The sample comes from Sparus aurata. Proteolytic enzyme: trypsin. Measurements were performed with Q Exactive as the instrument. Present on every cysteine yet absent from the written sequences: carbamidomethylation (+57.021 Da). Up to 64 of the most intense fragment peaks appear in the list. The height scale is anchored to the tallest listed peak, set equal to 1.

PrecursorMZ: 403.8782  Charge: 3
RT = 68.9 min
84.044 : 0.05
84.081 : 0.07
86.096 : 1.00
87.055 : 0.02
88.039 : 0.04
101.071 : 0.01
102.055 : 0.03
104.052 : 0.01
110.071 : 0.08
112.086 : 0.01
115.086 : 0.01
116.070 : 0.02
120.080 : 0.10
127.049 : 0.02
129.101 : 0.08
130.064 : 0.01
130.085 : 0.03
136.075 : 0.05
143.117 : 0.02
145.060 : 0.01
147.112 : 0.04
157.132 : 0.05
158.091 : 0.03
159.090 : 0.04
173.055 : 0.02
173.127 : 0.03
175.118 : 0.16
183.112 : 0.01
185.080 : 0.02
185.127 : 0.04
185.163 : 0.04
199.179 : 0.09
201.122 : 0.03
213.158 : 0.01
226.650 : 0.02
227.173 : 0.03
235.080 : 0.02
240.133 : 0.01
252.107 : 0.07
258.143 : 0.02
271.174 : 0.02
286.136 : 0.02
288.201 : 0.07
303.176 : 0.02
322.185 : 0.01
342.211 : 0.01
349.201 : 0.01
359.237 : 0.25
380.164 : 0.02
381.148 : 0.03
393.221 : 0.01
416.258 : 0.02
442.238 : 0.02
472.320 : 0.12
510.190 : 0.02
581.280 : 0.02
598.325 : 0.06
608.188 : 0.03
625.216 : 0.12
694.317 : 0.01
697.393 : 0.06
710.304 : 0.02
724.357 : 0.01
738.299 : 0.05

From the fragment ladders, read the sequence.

The precursor sits at m/z 403.8782 with charge 3+, so the neutral mass is 1208.613 Da.

From the C-terminus, the y series, with water plus one proton (19.018) as its origin:
y1 175.118: +156.100 = R
y2 288.201: +113.083 = L/I
y3 359.237: +71.036 = A
y4 472.320: +113.083 = L/I
Gap from the last y ion to MH+: 737.30 = a stretch of undetermined residues

b series | from N-terminus | start H+ (1.007):
b2 252.107: +251.100 = tentatively H + N, order unknown
b3 381.148: +129.041 = E
b4 510.190: +129.042 = E
b5 625.216: +115.026 = D
b6 738.299: +113.083 = L/I

Reading, N- to C-terminus: [gap 251.100]EEDLLALR (unresolved stretches are given as masses). Mass does not tell L from I, so L stands for either.

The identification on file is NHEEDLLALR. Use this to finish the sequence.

NH accounts for the 251.100 gap (calc. 251.102).
Its calculated mass is 1208.615 Da, and the precursor gives 1208.613.

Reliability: near certain, 99%
Interpreted peaks:
175.118 → y1 +R
288.201 → y2 +L
359.237 → y3 +A
472.320 → y4 +L
252.107 → b2 +NH
381.148 → b3 +E
510.190 → b4 +E
625.216 → b5 +D
738.299 → b6 +L
158.091 → y1-NH3
271.174 → y2-NH3
342.211 → y3-NH3
235.080 → b2-NH3
608.188 → b5-NH3
87.055 → a1
710.304 → a6
157.132 → internal LA-CO
185.127 → internal LA
199.179 → internal LL-CO
227.173 → internal LL
84.044 → E-H2O immonium
86.096 → L/I immonium
88.039 → D immonium
102.055 → E immonium
110.071 → H immonium
112.086 → R-NH3 immonium